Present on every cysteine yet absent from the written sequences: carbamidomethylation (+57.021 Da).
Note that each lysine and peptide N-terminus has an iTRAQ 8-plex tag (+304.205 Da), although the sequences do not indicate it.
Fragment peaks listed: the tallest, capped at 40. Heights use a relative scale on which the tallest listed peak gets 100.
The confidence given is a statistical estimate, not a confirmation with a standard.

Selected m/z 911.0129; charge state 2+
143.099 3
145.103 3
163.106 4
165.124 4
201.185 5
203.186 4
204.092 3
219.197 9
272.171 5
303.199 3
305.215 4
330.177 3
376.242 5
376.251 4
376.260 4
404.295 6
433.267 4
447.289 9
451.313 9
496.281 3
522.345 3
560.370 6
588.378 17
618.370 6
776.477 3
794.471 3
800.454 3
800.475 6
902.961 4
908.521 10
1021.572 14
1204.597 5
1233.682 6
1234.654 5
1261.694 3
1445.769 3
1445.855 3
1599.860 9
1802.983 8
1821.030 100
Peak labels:
y1 +K	451.313
y2 +H	588.378
y4 +PD	800.454
y8	1261.694
b1 +A	376.251
b2 +A	447.289
b3 +L	560.370
b5 +SF	794.471
b6 +N	908.521
b9 +IPD	1233.682
tag ion	305.215
ID: AALSFNIPDHK (prob. 0.99)
Modified residues: only the fixed ones
Elemental formula: C69[13C]14H133N21[15N]2O22
Precursor mass error: -16.1 ppm
Matched intensity: 24%
Bond coverage: 8 of 10
Source protein: Mitochondrial outer membrane protein porin (Ahy_A01g001510, A0A445ENH5)
Position in protein: 92-102
Residues the ladder does not order: S4-F5, P8-D9

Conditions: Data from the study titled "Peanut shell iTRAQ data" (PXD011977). The sample is from Arachis hypogaea. Proteolytic enzyme: trypsin. MS/MS acquired on TripleTOF 5600.